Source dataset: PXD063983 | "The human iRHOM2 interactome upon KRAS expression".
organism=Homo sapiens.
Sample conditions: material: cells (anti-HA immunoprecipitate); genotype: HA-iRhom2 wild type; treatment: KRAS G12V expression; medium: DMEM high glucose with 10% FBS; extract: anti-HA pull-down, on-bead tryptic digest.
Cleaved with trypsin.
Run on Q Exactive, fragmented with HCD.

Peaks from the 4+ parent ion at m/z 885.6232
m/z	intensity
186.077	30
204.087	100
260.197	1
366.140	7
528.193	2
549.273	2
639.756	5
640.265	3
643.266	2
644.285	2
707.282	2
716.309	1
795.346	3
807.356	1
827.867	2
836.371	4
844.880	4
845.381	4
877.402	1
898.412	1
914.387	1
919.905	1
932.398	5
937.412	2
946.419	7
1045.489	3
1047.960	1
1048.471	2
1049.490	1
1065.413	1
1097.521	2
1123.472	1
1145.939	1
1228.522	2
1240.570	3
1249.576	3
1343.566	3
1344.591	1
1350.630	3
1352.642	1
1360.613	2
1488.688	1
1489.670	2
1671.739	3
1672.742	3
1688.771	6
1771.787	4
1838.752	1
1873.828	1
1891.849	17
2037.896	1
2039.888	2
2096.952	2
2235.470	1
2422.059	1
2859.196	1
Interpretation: SNHTGFLHMDC[Carbamidomethyl]EIK plus an N-glycan near 1851 Da; its composition is open
Certainty: highly likely, 90%
Runners-up: -
Marked peaks:
mz,ion
260.197,y2
549.273,y4
795.346,y6
932.398,y7
1045.489,y8
1249.576,y10
1350.630,y11
644.285,b6
914.387,y7-H2O
877.402,b8-NH3
1123.472,b10-NH3
186.077,HexNAc-H2O
204.087,HexNAc
366.140,HexHexNAc
528.193,Hex2HexNAc
844.880,Y0++
946.419,Y1++
1047.960,Y2++
1688.771,Y0
1891.849,Y1
2037.896,Y1+Fuc
845.381,Y0++ M+1
1048.471,Y2++ M+1